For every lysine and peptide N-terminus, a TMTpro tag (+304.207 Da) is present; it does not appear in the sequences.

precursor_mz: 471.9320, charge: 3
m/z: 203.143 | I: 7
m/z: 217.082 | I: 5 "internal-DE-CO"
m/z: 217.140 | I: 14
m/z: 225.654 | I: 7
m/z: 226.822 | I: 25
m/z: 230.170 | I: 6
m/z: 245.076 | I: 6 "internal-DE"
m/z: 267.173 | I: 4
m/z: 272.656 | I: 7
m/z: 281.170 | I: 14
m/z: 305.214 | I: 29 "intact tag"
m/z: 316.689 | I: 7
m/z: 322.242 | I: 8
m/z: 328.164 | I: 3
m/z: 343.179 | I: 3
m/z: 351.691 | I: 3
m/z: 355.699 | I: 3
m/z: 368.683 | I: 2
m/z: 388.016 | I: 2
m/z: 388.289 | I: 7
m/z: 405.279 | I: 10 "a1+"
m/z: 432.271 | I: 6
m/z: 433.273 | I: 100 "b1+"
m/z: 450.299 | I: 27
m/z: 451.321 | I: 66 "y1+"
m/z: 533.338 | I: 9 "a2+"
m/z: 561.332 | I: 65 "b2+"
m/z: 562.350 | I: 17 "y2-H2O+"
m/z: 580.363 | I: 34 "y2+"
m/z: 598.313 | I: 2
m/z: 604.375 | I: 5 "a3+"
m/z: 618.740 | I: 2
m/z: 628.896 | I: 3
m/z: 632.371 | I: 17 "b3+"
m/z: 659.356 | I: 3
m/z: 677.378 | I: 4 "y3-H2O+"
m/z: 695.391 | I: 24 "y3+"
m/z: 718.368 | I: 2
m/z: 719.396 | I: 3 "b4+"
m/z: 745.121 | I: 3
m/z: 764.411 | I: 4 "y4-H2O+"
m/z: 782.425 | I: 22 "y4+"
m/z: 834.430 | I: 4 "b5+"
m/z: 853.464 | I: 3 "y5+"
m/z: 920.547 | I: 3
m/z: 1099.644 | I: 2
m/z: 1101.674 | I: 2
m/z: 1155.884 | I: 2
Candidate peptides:
* QQASDEK: confident, 99%
PTMs: only the fixed ones | Formula: C47[13C]14H102N12[15N]4O21 | Calculated monoisotopic mass: 1412.7757 Da | Cleavages seen: 6 of 6 | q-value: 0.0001

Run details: The digest was prepared with trypsin. The mass spectrometer was Orbitrap Fusion Lumos.